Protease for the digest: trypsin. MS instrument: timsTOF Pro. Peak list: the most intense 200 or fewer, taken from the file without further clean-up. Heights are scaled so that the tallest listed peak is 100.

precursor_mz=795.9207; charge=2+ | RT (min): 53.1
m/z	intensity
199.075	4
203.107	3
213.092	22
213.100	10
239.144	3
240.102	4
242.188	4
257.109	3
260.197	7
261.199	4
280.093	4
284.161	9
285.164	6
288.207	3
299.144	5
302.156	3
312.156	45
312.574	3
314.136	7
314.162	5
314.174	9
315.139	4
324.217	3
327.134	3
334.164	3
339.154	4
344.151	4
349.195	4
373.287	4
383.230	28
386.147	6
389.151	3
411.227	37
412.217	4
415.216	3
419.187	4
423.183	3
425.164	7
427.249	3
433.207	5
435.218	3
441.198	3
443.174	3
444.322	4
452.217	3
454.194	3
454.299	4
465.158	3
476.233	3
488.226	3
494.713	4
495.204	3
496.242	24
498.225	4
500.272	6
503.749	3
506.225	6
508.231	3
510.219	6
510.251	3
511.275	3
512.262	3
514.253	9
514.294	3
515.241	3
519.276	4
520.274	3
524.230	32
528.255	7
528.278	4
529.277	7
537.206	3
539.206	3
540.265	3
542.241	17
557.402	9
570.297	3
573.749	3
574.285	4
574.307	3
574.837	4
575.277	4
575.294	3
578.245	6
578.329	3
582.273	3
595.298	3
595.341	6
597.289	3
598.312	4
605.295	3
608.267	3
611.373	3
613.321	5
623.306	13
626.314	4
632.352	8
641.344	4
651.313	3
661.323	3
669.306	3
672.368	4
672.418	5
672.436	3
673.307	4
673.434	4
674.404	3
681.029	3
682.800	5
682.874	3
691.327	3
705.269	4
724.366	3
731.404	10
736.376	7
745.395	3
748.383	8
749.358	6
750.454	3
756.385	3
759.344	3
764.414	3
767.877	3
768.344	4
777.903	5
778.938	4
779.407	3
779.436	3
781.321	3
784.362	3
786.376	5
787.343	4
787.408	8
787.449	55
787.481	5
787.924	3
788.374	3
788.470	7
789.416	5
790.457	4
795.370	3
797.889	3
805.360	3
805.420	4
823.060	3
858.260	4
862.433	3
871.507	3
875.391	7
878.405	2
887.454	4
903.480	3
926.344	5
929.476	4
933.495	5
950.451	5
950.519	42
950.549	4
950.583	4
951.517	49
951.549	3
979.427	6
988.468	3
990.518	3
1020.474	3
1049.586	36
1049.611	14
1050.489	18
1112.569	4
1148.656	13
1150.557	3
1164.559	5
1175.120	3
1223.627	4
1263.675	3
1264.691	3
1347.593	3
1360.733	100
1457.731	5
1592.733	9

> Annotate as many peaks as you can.
* 260.197 = y2+ +LK
* 373.287 = y3+ +L
* 444.322 = y4+ +A
* 557.402 = y5+ +I
* 672.436 = y6+ +D
* 787.449 = y7+ +N(+0.98)
* 950.519 = y8+ +Y
* 1049.586 = y9+ +V
* 1148.656 = y10+ +V
* 574.837 = y10++
* 1263.675 = y11+ +D
* 632.352 = y11++
* 1360.733 = y12+ +P
* 731.404 = y13++ +T
* 443.174 = b4+
* 542.241 = b5+ +V
* 242.188 = y2-H2O+
* 933.495 = y8-NH3+
* 672.368 = y12-NH3++
* 425.164 = b4-H2O+
* 524.230 = b5-H2O+
* 623.306 = b6-H2O+
* 786.376 = b7-H2O+
* 514.253 = a5+
* 787.408 = parent-NH3++
* 312.156 = internal PDV
* 314.136 = internal TPD
* 411.227 = internal PDVV
* 574.285 = internal PDVVY
* 951.517 = y8+ 13C

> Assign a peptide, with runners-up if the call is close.
ETPDVVYN(+0.98)DIALLK (98%)

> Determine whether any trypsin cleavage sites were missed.
None were missed.

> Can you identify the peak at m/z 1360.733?
That peak, m/z 1360.733, is y12+: the last 12 residues (PDVVYNDIALLK), charge 1+.